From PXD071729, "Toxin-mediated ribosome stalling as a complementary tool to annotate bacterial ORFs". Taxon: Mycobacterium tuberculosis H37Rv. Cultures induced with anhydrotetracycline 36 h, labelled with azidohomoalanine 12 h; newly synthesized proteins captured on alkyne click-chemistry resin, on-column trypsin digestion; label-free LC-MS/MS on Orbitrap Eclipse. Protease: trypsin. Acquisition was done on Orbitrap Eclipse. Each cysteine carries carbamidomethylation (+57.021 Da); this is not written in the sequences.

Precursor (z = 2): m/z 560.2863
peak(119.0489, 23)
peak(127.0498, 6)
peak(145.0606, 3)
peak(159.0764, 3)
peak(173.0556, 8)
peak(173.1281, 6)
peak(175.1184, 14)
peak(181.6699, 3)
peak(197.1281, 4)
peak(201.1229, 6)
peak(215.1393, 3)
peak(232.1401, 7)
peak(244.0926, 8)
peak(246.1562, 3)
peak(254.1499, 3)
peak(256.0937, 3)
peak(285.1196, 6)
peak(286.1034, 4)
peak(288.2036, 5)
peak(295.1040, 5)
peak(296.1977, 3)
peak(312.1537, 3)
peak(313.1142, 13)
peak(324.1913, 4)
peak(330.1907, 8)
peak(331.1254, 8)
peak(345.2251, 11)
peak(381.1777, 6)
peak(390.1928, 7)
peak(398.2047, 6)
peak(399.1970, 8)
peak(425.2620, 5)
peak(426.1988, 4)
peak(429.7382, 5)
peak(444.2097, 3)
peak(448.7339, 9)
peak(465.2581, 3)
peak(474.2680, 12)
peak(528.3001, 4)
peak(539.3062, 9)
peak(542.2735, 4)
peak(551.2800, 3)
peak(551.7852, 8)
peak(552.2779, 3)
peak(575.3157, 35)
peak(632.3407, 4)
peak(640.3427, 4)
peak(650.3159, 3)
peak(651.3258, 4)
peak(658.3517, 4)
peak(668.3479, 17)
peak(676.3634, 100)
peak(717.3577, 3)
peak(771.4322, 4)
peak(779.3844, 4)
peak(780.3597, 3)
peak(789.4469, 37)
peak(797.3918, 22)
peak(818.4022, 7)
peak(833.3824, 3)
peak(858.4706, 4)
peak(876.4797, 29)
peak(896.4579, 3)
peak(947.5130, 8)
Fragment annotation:
| m/z | ion |
|---|---|
| 175.1184 | y1 +R |
| 232.1401 | y2 +G |
| 345.2251 | y3 +L |
| 474.2680 | y4 +E |
| 575.3157 | y5 +T |
| 676.3634 | y6 +T |
| 789.4469 | y7 +L |
| 876.4797 | y8 +S |
| 947.5130 | y9 +A |
| 173.0556 | b2 +GD |
| 244.0926 | b3 +A |
| 331.1254 | b4 +S |
| 444.2097 | b5 +L |
| 658.3517 | y6-H2O |
| 771.4322 | y7-H2O |
| 858.4706 | y8-H2O |
| 429.7382 | y8-H2O 2+ |
| 465.2581 | y9-H2O 2+ |
| 313.1142 | b4-H2O |
| 426.1988 | b5-H2O |
| 145.0606 | a2 |
| 551.2800 | precursor-H2O 2+ |
| 159.0764 | internal-AS |
| 173.1281 | internal-SL-CO |
| 197.1281 | internal-LT-H2O |
| 201.1229 | internal-SL |
| 215.1393 | internal-LT |
Peptide call: GDASLTTELGR, 0.99
PTMs: none
Monoisotopic mass: 1118.5568 Da
Matched intensity: 60%
Backbone bonds with an ion: 9 of 10
Measured neutral mass: 1118.558 Da
Order taken from the database: G1-D2